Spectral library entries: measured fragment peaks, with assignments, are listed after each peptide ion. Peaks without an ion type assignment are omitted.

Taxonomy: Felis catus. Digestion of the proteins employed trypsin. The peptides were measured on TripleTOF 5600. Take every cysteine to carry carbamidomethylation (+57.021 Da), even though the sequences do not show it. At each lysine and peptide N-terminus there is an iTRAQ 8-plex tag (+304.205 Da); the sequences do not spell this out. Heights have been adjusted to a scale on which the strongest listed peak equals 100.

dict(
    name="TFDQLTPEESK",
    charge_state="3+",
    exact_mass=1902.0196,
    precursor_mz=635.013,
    ms2=[(893.489, 15, "y(5)"), (796.418, 100, "b(4)"), (668.349, 41, "b(3)"), (667.394, 20, "y(3)"), (649.376, 12, "y(3)-H2O"), (451.320, 44, "y(1)"), (406.261, 24, "b(1)"), (305.214, 25, "cleaved tag"), (102.055, 13, "E immonium")]
)
Certainty: 0.99

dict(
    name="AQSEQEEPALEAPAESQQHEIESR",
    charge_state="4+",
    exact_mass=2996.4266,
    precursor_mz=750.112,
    ms2=[(1592.760, 16, "y(14)-H2O"), (1410.665, 72, "y(12)"), (1313.598, 20, "y(11)"), (1242.587, 18, "y(10)"), (1113.519, 40, "y(9)"), (1106.507, 65, "b(7)"), (977.485, 34, "b(6)"), (898.444, 20, "y(7)"), (880.421, 16, "y(7)-H2O"), (770.378, 22, "y(6)"), (720.378, 92, "b(4)"), (702.367, 15, "b(4)-H2O"), (633.320, 41, "y(5)"), (591.335, 37, "b(3)"), (573.329, 23, "b(3)-H2O"), (504.316, 61, "b(2)"), (504.270, 47, "y(4)"), (411.223, 39, "int(EPAL)"), (391.201, 29, "y(3)"), (376.250, 100, "b(1)"), (314.173, 34, "int(ALE)"), (305.213, 14, "cleaved tag"), (298.142, 37, "int(EPA)"), (282.183, 37, "int(PAL)"), (280.131, 14, "int(EPA-H2O)"), (262.152, 62, "y(2)"), (175.119, 22, "y(1)"), (102.056, 20, "E immonium")]
)
Certainty: 0.99